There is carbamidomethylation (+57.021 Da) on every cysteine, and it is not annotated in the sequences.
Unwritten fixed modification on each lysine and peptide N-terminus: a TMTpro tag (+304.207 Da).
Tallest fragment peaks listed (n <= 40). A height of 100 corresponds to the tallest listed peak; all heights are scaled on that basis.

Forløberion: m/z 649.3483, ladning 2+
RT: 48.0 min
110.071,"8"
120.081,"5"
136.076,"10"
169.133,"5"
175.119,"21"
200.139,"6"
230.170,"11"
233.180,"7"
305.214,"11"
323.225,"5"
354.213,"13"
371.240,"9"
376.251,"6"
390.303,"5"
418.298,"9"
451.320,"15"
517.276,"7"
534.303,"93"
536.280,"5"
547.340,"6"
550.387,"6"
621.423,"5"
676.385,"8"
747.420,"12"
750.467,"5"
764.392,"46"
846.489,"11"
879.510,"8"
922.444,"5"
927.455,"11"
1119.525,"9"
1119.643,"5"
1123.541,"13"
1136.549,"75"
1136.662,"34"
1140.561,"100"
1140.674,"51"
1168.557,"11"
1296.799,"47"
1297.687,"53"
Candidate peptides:
1) ACLDYPVR: almost certain, 99%
Mods: only the fixed ones; Chemical formula: C51[13C]7H93N13[15N]2O16S; Monoisotopic mass: 1296.6821 Da; Cleavages seen: 5 of 7; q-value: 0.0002; Precursor neutral mass: 1296.682 Da
What each peak is:
immonium Y: 136.076
y1: 175.119
cleaved tag: 305.214
y3-17: 354.213
y3: 371.240
b1: 376.251
y4-17: 517.276
y4: 534.303
b2: 536.280
b4: 764.392
y7: 922.444
b5: 927.455
precursor: 1297.687

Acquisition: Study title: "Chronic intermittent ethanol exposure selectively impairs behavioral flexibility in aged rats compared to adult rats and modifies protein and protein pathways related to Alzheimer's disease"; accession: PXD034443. This one is from Rattus norvegicus. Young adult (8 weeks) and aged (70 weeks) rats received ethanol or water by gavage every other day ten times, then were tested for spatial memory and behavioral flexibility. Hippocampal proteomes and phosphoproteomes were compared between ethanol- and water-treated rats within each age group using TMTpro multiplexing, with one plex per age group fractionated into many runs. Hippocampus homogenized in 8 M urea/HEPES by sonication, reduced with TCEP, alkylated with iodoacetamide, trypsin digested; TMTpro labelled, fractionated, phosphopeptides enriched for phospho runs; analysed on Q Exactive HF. Sample details: material: hippocampus; time: aged (70 weeks old at start); tmt mix: ethanol gavage and water gavage rats; fraction: 23. The sample was digested using trypsin. MS instrument: Q Exactive HF.